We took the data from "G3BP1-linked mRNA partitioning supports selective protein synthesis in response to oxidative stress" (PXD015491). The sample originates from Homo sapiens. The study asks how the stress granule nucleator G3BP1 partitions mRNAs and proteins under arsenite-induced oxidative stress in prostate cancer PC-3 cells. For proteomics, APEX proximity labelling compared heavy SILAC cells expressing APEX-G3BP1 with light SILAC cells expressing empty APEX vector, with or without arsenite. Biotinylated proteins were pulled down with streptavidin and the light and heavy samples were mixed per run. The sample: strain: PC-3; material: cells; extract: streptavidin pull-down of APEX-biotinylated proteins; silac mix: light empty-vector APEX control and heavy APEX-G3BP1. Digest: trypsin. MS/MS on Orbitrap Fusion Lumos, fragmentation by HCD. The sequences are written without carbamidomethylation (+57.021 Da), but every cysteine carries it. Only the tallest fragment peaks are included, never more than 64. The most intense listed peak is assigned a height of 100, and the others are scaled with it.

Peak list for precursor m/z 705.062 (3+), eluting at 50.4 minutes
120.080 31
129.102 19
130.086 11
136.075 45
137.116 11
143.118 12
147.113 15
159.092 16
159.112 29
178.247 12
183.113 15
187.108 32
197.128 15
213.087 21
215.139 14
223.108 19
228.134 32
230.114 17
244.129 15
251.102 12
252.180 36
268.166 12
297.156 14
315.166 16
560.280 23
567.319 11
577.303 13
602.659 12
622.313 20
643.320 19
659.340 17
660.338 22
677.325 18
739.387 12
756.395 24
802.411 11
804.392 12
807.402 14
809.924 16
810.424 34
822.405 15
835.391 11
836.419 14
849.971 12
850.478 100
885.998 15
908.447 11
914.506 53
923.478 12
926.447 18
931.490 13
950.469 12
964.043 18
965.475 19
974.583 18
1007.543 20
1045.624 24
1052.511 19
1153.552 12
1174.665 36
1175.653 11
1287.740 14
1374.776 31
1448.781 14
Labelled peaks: 252.180 y2, 974.583 y9, 1045.624 y10, 1174.665 y11, 1287.740 y12, 1374.776 y13, 850.478 y16(2+), 885.998 y17(2+), 914.506 y18(2+), 964.043 y19(2+), 1007.543 y20(2+), 187.108 b2, 739.387 b8, 931.490 b19(2+), 137.116 y1-18, 268.166 b3-18, 159.112 a2, 228.134 internal VGA, 244.129 internal SVG, 315.166 internal SVGA
Top candidate: VSVGAPDLSLEASEGSIK[+8.0142]LPK[+8.0142] (prob. 0.99)
Elemental formula: C80[13C]12H157N19[15N]4O32
Calculated monoisotopic mass: 2112.1649 Da
Explained intensity: 42%
Backbone bonds with an ion: 11 of 20
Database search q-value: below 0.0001
Source protein: Neuroblast differentiation-associated protein AHNAK (AHNAK, Q09666)
Position in protein: 5385-5405
Species: Homo sapiens
Order taken from the database: P6-L8, S13-L19, P20-K21